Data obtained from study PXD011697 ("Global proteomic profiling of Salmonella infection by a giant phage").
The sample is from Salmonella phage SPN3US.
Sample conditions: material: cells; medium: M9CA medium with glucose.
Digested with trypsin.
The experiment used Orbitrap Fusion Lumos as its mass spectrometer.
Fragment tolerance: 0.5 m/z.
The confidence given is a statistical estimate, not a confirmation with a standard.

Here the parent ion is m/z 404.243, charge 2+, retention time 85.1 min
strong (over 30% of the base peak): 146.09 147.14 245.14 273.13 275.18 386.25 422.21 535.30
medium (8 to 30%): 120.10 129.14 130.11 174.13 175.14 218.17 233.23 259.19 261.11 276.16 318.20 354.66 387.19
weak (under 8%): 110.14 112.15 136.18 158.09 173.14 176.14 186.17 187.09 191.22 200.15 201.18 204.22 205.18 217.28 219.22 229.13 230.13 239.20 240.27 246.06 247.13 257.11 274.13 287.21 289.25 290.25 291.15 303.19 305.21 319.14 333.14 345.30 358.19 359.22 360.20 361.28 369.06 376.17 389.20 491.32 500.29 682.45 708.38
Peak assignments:
147.14	y1 +K
218.17	y2 +A
275.18	y3 +G
422.21	y4 +F
535.30	y5 +L
682.45	y6 +F
273.13	b2 +(+26)-VF
386.25	b3 +L
129.14	y1-H2O
200.15	y2-H2O
245.14	a2
358.19	a3
120.10	F immonium
387.19	b3 isotope
First choice: (+26)-VFLFGAK
Probability: 75%
Next best: something else (prob. 25%)
Measured neutral mass: 806.471 Da